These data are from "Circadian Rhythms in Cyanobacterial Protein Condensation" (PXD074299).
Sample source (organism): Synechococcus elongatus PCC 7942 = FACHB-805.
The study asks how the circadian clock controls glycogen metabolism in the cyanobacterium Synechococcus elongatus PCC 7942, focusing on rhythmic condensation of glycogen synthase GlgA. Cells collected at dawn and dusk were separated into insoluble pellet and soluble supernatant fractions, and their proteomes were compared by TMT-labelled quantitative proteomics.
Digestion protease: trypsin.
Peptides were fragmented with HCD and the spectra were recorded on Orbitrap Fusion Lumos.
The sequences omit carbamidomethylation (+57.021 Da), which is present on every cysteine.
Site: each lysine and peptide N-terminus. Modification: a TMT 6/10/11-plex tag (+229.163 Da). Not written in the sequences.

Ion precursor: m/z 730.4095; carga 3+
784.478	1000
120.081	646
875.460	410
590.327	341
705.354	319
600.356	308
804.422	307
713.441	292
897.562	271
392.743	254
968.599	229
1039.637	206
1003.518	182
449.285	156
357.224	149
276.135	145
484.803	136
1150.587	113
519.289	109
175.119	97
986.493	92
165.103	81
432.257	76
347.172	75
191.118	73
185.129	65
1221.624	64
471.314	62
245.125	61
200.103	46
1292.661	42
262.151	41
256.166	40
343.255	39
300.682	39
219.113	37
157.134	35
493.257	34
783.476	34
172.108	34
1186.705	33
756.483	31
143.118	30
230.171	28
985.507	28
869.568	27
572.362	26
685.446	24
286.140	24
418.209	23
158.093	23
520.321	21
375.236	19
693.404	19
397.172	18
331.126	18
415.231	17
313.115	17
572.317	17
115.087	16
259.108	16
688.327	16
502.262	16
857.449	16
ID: LQELAIAAFQAVDASGLSR (99%)
Theoretical neutral mass: 2188.2055 Da | Precursor error: +0.5 ppm | Bond coverage: 18 of 18 | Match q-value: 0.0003 | Measured neutral mass: 2188.207 Da | Order not shown by the fragments: none
Peak labels: 175.119 = y1, 262.151 = y2, 375.236 = y3, 432.257 = y4, 519.289 = y5, 590.327 = y6, 705.354 = y7, 804.422 = y8, 875.460 = y9, 1003.518 = y10, 502.262 = y10^2, 1150.587 = y11, 1221.624 = y12, 1292.661 = y13, 343.255 = b1, 471.314 = b2, 600.356 = b3, 713.441 = b4, 784.478 = b5, 897.562 = b6, 968.599 = b7, 1039.637 = b8, 1186.705 = b9, 158.093 = y1-17, 245.125 = y2-17, 357.224 = y3-18, 415.231 = y4-17, 572.317 = y6-18, 688.327 = y7-17, 857.449 = y9-18, 985.507 = y10-18, 986.493 = y10-17, 493.257 = y10-18^2, 572.362 = a3, 685.446 = a4, 756.483 = a5, 869.568 = a6, 157.134 = internal LA-28, 172.108 = internal QA-28, 185.129 = internal LA, 191.118 = internal AF-28, 200.103 = internal QA, 219.113 = internal AF, 256.166 = internal AIA, 276.135 = internal FQ, 286.140 = internal AVD, 331.126 = internal DASG, 347.172 = internal AFQ, 418.209 = internal AAFQ, 120.081 = Imm-F, 230.171 = tag ion